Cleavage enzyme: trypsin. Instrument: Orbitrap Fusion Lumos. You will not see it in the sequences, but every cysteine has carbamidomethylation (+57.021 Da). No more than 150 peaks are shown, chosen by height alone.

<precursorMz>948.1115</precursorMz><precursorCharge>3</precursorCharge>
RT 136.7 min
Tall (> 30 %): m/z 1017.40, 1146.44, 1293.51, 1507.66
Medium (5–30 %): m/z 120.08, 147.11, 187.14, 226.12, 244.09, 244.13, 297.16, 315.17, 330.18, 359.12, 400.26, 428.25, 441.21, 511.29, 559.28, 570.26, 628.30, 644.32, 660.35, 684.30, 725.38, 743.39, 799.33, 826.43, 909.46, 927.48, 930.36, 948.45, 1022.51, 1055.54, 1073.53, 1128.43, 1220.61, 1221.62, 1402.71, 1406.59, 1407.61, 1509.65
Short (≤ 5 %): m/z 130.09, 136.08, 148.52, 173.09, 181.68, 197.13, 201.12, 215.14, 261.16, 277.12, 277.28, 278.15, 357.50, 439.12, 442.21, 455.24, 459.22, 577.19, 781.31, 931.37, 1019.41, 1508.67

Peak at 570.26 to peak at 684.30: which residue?
The residue mass of asparagine (N) is 114.04, which matches the gap of 114.04.

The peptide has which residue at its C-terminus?
Lysine (K)

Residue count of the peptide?
25 amino acid residues.

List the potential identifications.
AATALTDVTTQFVTIFESM[Oxidation]DNEYMK, confident

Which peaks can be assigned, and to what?
  147.11 y1 +K
  278.15 y2 +M
  441.21 y3 +Y
  570.26 y4 +E
  684.30 y5 +N
  799.33 y6 +D
  244.13 b3 +AAT
  315.17 b4 +A
  428.25 b5 +L
  644.32 b7 +TD
  743.39 b8 +V
  1220.61 b12
  130.09 y1-NH3
  277.12 y4-NH3^2
  781.31 y6-H2O
  226.12 b3-H2O
  297.16 b4-H2O
  511.29 b6-H2O
  725.38 b8-H2O
  826.43 b9-H2O
  927.48 b10-H2O
  1055.54 b11-H2O
  1402.71 b14-H2O
  400.26 a5
  359.12 int. DNE
  120.08 imm. F
  136.08 imm. Y
  442.21 y3 iso1